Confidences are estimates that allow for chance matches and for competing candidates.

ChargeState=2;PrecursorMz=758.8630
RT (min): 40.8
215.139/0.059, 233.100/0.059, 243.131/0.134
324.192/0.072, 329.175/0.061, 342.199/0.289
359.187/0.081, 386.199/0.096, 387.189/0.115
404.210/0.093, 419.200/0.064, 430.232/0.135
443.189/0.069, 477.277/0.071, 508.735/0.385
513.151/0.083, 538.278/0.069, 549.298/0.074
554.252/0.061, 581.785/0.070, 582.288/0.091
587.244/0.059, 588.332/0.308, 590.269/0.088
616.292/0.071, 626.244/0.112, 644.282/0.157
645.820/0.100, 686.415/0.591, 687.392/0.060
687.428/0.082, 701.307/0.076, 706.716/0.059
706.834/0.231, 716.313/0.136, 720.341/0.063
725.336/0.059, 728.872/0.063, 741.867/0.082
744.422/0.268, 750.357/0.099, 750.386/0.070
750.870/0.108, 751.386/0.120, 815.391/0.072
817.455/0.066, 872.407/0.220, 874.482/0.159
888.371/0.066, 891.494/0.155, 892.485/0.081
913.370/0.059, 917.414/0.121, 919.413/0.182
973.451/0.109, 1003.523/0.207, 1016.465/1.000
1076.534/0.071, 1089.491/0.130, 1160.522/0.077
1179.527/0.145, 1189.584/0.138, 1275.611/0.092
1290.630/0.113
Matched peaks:
588.332 → y5
744.422 → y7
874.482 → y8-17
891.494 → y8
243.131 → b2
387.189 → y3-17
626.244 → b6
750.357 → p-17(2+)
386.199 → y3-18
404.210 → y3
687.392 → y6
215.139 → a2
Candidate peptides: {"IED(-h2o)GNDFGVAIQEK": "unlikely", "IEDGND(-h2o)FGVAIQEK": "unlikely"}
Observed mass: 1515.711 Da

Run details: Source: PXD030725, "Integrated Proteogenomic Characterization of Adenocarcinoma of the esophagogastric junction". Sample from Homo sapiens. Proteomic and phosphoproteomic profiling of esophagogastric junction adenocarcinoma tumors and paired normal adjacent tissues from patients. The design supports tumor versus normal adjacent tissue comparisons and comparison of proteomic subtypes among tumors. Recorded for this sample: material: esophagogastric junction tissue. Proteolysis was carried out with trypsin. MS/MS acquired on autoflex.